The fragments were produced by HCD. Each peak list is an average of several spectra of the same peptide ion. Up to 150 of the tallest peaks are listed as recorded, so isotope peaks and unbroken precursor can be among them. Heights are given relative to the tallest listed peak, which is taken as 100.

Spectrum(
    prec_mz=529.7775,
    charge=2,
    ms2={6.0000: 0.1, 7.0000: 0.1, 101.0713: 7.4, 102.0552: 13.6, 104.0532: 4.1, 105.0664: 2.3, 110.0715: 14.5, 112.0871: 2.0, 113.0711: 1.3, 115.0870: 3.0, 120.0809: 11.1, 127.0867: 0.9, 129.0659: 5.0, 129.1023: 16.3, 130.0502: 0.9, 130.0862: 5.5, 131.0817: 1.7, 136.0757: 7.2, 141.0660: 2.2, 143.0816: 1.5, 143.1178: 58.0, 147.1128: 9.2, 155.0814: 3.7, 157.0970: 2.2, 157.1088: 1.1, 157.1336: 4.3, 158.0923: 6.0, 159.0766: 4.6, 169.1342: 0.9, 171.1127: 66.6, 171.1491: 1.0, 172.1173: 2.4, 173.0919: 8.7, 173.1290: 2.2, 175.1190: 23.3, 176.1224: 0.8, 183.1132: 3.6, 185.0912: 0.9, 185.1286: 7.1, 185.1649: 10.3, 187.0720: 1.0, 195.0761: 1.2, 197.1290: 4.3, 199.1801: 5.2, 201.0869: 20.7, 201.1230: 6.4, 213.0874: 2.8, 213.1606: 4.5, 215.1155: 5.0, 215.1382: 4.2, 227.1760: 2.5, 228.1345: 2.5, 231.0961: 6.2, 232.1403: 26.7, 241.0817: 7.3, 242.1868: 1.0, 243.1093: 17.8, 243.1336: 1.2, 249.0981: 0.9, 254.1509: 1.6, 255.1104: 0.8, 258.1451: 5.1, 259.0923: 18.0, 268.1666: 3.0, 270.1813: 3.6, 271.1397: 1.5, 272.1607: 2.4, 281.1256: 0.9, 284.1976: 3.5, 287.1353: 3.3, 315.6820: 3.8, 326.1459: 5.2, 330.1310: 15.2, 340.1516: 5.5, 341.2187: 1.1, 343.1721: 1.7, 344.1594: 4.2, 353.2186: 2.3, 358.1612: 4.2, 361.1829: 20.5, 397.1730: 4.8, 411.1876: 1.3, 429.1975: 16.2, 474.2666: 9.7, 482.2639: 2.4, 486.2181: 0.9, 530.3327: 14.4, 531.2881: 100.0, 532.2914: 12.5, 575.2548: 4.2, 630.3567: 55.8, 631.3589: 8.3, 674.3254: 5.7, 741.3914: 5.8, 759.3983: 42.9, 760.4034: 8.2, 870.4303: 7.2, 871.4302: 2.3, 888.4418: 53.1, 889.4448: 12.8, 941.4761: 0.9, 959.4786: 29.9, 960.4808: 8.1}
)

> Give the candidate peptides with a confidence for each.
VAEEVGIEGR
Conf.: very strong

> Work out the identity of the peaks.
175.12 y1
232.14 y2
361.18 y3
474.27 y4
630.36 y6
315.68 y6^2+
759.40 y7
888.44 y8
959.48 y9
171.11 b2
429.20 b4
157.11 y1-H2O
158.09 y1-NH3
215.12 y2-NH3
343.17 y3-H2O
344.16 y3-NH3
741.39 y7-H2O
870.43 y8-H2O
941.48 y9-H2O
411.19 b4-H2O
143.12 a2
272.16 a3
129.10 internal VG-CO
157.10 internal VG
159.08 internal EG-CO
173.09 internal AE-CO
187.07 internal EG
201.09 internal AE
215.14 internal IE-CO
231.10 internal EE-CO
241.08 internal EE-H2O
243.13 internal IE
259.09 internal EE
270.18 internal VGI
330.13 internal AEE
340.15 internal EEV-H2O
358.16 internal EEV
102.06 imm E
112.09 imm R-NH3
172.12 b2 M+1
176.12 y1 M+1
631.36 y6 M+1
760.40 y7 M+1
871.43 y8-H2O M+1
889.44 y8 M+1
960.48 y9 M+1

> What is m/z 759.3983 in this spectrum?
You are looking at y7 at m/z 759.3983, which corresponds to the last 7 residues (EVGIEGR), charge 1+.

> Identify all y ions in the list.
y1, y2, y3, y4, y6, y7, y8 and y9.

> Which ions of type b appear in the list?
b2 and b4.